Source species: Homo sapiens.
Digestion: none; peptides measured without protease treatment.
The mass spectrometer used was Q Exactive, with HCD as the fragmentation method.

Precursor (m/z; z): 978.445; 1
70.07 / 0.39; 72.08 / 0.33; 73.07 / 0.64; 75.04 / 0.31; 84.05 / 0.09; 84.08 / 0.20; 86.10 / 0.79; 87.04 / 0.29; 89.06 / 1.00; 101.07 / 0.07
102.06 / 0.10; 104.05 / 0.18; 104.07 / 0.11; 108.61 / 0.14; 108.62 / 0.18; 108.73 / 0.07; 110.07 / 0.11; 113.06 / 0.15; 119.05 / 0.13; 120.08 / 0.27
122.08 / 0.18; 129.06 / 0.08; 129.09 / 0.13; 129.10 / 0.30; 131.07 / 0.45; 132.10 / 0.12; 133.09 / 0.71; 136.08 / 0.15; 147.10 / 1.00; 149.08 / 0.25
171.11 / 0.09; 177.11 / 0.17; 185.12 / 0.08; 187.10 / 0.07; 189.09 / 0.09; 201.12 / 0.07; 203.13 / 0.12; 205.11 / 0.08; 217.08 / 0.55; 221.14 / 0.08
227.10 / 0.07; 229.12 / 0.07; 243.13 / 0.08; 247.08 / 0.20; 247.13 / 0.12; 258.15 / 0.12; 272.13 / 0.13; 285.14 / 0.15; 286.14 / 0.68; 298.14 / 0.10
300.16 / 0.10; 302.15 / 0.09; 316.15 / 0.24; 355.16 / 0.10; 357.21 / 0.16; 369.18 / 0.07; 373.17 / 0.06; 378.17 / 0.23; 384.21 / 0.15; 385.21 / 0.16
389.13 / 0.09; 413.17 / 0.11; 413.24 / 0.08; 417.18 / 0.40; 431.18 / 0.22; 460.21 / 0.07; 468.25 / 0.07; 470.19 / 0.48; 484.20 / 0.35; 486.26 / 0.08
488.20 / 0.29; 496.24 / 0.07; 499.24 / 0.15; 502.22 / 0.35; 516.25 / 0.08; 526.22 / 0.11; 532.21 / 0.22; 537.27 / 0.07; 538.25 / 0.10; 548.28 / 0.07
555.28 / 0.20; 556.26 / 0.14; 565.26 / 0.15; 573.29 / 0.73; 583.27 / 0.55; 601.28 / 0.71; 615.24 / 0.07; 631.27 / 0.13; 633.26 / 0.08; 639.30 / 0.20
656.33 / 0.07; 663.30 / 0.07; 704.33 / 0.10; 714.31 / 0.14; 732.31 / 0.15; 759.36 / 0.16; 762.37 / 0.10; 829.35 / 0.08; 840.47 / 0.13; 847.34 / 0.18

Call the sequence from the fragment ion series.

The neutral mass of the precursor (m/z 978.445, 1+) is 977.438 Da.

Series: y; read from: C-terminus; start: water plus a proton (19.018):
y1 132.10: +113.08 = L/I
y2 247.13: +115.03 = D
y3 378.17: +131.04 = M
y5 548.28: +170.11 = a gap consistent with A + V, or G + L/I
y6 663.30: +115.02 = D
y7 762.37: +99.07 = V
Delta mass, final y ion to intact peptide (MH+): 216.08 = a gap consistent with C + L/I, or D + T, or E + S

b ladder as read from the N-terminus, with a proton (1.007) as the base:
b2 217.08: +216.07 = a gap consistent with D + T, or E + S
b3 316.15: +99.07 = V
b4 431.18: +115.03 = D
b5 488.20: +57.02 = G
b6 601.28: +113.08 = L/I
b8 847.34: +246.06 = a gap consistent with D + M
From the end of the b ladder to the whole peptide (MH+, less water): 113.09 = L/I

So far the sequence reads <216.07>VDGLMDL, with masses in place of the unread parts. L is written for L/I.

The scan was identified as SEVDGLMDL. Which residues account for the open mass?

216.07 Da is SE, whose residues add up to 216.075.
Its calculated mass is 977.438 Da, and the precursor gives 977.438.

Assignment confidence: near certain
Fragment matches:
y1 132.10
y2 247.13
y3 378.17
y5 548.28
y6 663.30
y7 762.37
b2 217.08
b3 316.15
b4 431.18
b5 488.20
b6 601.28
b8 847.34
y2-H2O 229.12
b4-H2O 413.17
b5-H2O 470.19
b6-H2O 583.27
b7-H2O 714.31
b8-H2O 829.35
a2 189.09
a6 573.29
int(VDG) 272.13
int(DGL) 286.14
int(GLM) 302.15
int(VDGL) 385.21
int(DGLM) 417.18
imm(V) 72.08
imm(E-H2O) 84.05
imm(L/I) 86.10
imm(E) 102.06
imm(M) 104.05